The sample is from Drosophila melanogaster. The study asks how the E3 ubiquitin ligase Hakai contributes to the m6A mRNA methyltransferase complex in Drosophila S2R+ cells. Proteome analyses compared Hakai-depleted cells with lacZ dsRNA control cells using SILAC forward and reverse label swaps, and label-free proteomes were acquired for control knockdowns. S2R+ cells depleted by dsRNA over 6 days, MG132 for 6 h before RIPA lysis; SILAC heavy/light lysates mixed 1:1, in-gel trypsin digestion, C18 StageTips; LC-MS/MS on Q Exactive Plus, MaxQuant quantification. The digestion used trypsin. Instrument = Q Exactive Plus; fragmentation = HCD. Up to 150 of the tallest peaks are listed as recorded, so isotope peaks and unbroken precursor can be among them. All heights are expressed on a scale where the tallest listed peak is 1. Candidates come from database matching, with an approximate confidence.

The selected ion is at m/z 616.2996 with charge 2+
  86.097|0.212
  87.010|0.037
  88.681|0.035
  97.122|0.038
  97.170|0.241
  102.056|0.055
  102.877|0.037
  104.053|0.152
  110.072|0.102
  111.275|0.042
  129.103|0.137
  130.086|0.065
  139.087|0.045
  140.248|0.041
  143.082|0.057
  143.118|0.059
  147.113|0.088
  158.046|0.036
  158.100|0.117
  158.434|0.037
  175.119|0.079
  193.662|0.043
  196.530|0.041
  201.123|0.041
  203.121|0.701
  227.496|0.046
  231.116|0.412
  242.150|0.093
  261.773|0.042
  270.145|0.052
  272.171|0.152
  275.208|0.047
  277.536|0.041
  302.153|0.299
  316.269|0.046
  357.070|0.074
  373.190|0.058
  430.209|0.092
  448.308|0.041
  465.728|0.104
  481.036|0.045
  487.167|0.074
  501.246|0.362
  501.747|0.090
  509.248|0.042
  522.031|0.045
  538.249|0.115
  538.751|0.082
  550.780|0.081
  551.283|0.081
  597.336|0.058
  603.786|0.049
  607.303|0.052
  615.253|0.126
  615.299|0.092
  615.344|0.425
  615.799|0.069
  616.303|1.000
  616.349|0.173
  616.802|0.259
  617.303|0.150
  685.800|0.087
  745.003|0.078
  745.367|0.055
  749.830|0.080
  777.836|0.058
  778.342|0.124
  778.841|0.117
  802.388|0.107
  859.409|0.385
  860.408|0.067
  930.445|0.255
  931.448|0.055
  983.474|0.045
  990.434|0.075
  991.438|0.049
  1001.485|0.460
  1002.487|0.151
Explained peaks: 147.113 y1+ +K, 275.208 y2+ +K, 745.367 y6+, 802.388 y7+ +G, 859.409 y8+ +G, 930.445 y9+ +A, 465.728 y9++, 1001.485 y10+ +A, 501.246 y10++, 550.780 y11++ +V, 231.116 b2+ +MV, 302.153 b3+ +A, 373.190 b4+ +A, 430.209 b5+ +G, 129.103 y1-H2O+, 130.086 y1-NH3+, 203.121 a2+, 616.303 p++, 143.082 int. AA, 242.150 int. VAA, 104.053 imm M, 501.747 y10++ isotope, 551.283 y11++ isotope, 616.802 p++ isotope, 617.303 p++ 2nd isotope, 860.408 y8+ isotope, 931.448 y9+ isotope, 1002.487 y10+ isotope
First choice: MVAAGGAC(+125.05)GNKK
Reliability: almost certain, 99%
Calculated mass: 1230.5849 Da
Protein match: Vinculin (Vinc, O46037)
Residues: 531-542
Precursor neutral mass: 1230.585 Da
Stretches of unproven order: A7-N10